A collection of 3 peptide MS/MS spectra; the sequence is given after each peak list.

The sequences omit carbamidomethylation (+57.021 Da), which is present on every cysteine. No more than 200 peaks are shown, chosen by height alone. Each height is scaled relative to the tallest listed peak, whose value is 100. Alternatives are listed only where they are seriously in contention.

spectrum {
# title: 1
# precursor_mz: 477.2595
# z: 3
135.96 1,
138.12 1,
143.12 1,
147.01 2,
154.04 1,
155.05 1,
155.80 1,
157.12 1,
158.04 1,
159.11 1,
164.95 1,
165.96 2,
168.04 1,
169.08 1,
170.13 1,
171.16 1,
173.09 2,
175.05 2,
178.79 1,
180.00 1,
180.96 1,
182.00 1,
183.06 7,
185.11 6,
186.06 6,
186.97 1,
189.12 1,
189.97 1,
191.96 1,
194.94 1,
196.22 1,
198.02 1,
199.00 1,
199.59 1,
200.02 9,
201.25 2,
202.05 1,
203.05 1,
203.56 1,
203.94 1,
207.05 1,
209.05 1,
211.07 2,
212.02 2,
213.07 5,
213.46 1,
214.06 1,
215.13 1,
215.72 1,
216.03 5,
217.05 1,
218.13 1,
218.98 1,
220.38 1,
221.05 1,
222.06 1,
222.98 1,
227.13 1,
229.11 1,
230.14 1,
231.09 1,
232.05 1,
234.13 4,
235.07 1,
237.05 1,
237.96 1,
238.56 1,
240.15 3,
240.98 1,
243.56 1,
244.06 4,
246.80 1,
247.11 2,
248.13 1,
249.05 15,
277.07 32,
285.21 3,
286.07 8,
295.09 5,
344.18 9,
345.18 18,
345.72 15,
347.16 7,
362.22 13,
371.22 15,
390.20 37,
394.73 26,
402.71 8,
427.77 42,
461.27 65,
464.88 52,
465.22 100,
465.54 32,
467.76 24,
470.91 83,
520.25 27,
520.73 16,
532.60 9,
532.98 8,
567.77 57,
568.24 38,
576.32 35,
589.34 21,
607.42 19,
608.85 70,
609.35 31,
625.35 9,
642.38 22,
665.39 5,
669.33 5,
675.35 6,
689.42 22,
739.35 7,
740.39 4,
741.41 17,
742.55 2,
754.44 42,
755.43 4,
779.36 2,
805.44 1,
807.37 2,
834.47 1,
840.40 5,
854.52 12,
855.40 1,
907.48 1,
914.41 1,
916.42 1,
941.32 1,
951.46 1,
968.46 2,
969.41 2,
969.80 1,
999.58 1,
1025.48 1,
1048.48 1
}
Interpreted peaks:
y2 234.13
y3 362.22
y5 576.32
y6 689.42
y7²⁺ 394.73
b7 741.41
b7²⁺ 371.22
b8 854.52
b8²⁺ 427.77
y2-H2O 216.03
y3-H2O 344.18
b6-NH3 625.35
y6²⁺ or y3-NH3 345.18
b6 or b12²⁺ 642.38
b7 13C 742.55
b8 13C 855.40
Call: RAEDGIVLVDQSK
Confidence in the match: 98%
Modifications: none; Molecular formula: C60H104N18O22; Monoisotopic mass: 1428.7573 Da; Matched intensity: 21%; Backbone bonds with an ion: 5 of 12; Observed mass: 1428.757 Da

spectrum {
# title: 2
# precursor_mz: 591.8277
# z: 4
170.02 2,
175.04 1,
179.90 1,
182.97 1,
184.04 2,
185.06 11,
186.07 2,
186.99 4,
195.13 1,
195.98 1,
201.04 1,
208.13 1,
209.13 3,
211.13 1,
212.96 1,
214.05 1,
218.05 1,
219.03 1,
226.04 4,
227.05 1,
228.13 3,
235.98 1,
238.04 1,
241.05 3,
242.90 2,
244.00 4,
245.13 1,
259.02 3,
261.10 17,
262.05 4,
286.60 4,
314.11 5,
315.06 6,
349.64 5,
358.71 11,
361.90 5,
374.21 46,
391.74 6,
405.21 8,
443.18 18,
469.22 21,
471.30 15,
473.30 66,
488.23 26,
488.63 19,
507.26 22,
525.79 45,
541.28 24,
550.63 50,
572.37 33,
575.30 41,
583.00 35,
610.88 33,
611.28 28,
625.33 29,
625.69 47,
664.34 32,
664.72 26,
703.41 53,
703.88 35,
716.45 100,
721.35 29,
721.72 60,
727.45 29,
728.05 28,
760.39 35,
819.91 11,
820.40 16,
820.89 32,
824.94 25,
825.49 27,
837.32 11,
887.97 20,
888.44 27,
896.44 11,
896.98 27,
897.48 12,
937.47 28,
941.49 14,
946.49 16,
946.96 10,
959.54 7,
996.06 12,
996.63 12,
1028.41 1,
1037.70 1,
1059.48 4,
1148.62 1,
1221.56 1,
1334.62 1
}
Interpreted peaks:
y2 261.10
y3 374.21
y4 473.30
y5 572.37
y5²⁺ 286.60
y7 716.45
y7²⁺ 358.71
y10 959.54
y21³⁺ 727.45
b2 185.06
b3 314.11
b4 443.18
b7²⁺ 405.21
b8 937.47
b8²⁺ 469.22
b9²⁺ 525.79
b10²⁺ 575.30
b11²⁺ 610.88
b13²⁺ 703.41
b15²⁺ 760.39
b16²⁺ 824.94
b18²⁺ 896.98
b19²⁺ 946.49
b20²⁺ 996.06
y10-H2O 941.49
b18-H2O²⁺ 887.97
a6 625.33
y11-NH3²⁺ or y11-H2O²⁺ 507.26
Call: AIEEPLRQIVANAGGEGSVVLNK
Confidence in the match: 99%
Modifications: none; Molecular formula: C102H174N30O34; Monoisotopic mass: 2363.2809 Da; Matched intensity: 53%; Backbone bonds with an ion: 15 of 22; Observed mass: 2363.282 Da

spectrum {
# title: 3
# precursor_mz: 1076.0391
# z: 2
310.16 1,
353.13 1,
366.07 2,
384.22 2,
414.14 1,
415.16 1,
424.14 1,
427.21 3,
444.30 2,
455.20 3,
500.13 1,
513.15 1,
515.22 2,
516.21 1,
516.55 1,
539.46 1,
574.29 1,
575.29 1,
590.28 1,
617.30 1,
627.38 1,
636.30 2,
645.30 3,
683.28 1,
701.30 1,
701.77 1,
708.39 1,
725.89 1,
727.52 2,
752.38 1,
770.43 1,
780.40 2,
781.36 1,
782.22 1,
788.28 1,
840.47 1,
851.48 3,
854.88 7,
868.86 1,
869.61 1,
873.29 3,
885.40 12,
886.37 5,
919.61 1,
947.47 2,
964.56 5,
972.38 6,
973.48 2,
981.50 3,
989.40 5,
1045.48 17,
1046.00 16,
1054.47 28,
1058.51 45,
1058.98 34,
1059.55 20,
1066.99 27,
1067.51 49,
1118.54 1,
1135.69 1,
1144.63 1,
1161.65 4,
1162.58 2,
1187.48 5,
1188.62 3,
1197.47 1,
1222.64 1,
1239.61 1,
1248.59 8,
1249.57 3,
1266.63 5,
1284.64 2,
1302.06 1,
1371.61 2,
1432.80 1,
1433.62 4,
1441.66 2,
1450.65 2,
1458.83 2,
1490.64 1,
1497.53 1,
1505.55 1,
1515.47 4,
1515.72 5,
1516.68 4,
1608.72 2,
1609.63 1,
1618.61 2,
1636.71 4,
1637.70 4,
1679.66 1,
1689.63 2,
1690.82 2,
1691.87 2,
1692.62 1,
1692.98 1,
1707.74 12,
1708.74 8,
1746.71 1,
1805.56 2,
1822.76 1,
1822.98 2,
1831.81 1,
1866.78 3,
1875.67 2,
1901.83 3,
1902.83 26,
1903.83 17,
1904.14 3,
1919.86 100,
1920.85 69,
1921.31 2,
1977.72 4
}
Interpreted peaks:
y4 444.30
y5 515.22
y8 885.40
y9 972.38
y11 1187.48
y15 1515.72
y18 1866.78
b5 636.30
b8 851.48
b9 964.56
b12 1266.63
b15 1636.71
b16 1707.74
b18 1919.86
y4-NH3 427.21
b9-NH3 947.47
b11-H2O 1161.65
b12-H2O 1248.59
b14-NH3 1433.62
b18-H2O 1901.83
b18-NH3 1902.83
p-H2O²⁺ 1066.99
y8 13C 886.37
y9 13C 973.48
y11 13C 1188.62
y15 13C 1516.68
b15 13C 1637.70
b16 13C 1708.74
b18-NH3 13C 1903.83
b18 13C 1920.85
Call: RQLTHGSAINTSPSWAPDGR
Confidence in the match: 99%
Modifications: none; Molecular formula: C91H143N31O30; Monoisotopic mass: 2150.0617 Da; Matched intensity: 52%; Backbone bonds with an ion: 9 of 19; Observed mass: 2150.064 Da

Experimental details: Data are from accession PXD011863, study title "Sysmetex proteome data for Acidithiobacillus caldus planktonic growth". The sample was sourced from Acidithiobacillus caldus. Part of a biomining project studying planktonic and mineral-attached (biofilm) cells of acidophilic bacteria during chalcopyrite bioleaching, alone or in combinations and inoculation orders. This dataset holds proteomes of planktonic Acidithiobacillus caldus cells. Digestion of the proteins employed trypsin. Recorded on LTQ Orbitrap Elite. Fragment masses are of low resolution, good to about 0.5 m/z.